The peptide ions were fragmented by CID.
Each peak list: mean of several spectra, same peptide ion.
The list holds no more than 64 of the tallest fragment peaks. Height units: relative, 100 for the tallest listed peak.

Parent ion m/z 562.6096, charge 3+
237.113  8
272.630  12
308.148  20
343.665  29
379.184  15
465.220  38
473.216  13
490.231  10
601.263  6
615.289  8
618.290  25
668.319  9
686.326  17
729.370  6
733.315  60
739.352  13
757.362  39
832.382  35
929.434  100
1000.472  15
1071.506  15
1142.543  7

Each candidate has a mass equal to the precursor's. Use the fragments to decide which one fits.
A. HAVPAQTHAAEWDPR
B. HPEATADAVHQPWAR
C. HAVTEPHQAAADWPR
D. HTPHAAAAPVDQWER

Answer: D

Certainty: 99%
Identified fragments:
ion	m/z
b4^2	237.113
b5^2	272.630
b6^2	308.148
b7^2	343.665
b8^2	379.184
y7^2	465.220
b4	473.216
y3	490.231
y4-NH3	601.263
b6	615.289
y4	618.290
b7-H2O	668.319
b7	686.326
a8	729.370
y5	733.315
b8-H2O	739.352
b8	757.362
y6	832.382
y7	929.434
y8	1000.472
y9	1071.506
y10	1142.543